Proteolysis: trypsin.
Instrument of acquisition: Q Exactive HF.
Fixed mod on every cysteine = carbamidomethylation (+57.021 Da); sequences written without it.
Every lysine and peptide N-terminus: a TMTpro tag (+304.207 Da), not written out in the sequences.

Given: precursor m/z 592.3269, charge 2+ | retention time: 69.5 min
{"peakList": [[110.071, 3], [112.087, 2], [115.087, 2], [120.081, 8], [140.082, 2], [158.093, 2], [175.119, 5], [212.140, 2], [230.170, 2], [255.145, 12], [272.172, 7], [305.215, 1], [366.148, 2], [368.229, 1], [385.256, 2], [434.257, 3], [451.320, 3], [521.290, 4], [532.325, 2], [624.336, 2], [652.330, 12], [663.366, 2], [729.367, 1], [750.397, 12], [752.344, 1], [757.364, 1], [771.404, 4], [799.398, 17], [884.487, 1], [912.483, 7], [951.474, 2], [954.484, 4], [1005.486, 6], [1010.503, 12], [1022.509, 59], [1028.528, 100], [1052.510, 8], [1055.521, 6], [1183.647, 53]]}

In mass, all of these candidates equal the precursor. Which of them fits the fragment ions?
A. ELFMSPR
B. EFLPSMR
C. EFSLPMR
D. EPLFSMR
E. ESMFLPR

Option: E; peptide: ESMFLPR.

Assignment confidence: very strong
Matched peaks: [(175.119, "y1"), (272.172, "y2"), (385.256, "y3"), (532.325, "y4"), (663.366, "y5"), (750.397, "y6"), (434.257, "b1"), (521.290, "b2"), (652.330, "b3"), (799.398, "b4"), (912.483, "b5"), (158.093, "y1-NH3"), (255.145, "y2-NH3"), (368.229, "y3-NH3"), (624.336, "a3"), (771.404, "a4"), (884.487, "a5"), (1183.647, "parent"), (366.148, "internal-SMF"), (112.087, "imm. R-NH3"), (120.081, "imm. F"), (305.215, "cleaved tag")]